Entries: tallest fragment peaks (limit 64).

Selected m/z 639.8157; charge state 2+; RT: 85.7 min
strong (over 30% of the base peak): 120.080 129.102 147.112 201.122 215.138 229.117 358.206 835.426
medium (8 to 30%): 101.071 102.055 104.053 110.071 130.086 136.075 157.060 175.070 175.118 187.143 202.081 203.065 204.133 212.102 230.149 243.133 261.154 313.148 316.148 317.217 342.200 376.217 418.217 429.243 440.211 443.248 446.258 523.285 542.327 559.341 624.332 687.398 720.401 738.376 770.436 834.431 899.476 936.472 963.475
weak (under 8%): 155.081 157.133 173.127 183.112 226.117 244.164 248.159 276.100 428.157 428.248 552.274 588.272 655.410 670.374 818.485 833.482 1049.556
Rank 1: SDLEM[Oxidation]QIEGLK (prob. 99%)
PTMs: oxidation on M5; Formula: C53H91N13O21S; Calculated mass: 1277.6173 Da; Intensity explained: 32%; Backbone bonds with an ion: 8 of 10; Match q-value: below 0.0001; Order not fixed by the main ion series: S1-D2, G9-L10
Ion assignments: [(129.10, "y1-18"), (147.11, "y1"), (446.26, "y4"), (203.07, "b2"), (317.22, "y3"), (130.09, "y1-17"), (834.43, "y7"), (963.48, "y8"), (101.07, "imm Q"), (770.44, "y7-64"), (899.48, "y8-64"), (559.34, "y5"), (687.40, "y6"), (175.07, "a2"), (316.15, "b3"), (102.06, "imm E"), (104.05, "imm M"), (670.37, "y6-17"), (428.25, "y4-18")]
Apparently also in the isolation window: ITKPGAVDFSNQLLAPGGK, charge 3, m/z 638.35; its peaks: y2 204.13, b2 215.14, y3 261.15, y4 358.21, y5 429.24, y6 542.33, y7 655.41

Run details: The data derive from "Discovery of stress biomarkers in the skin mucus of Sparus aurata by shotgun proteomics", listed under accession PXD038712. Sample: Sparus aurata. Experimental condition: material: skin mucus; treatment: hypoxia. The sample was digested using trypsin. Data were collected on Q Exactive.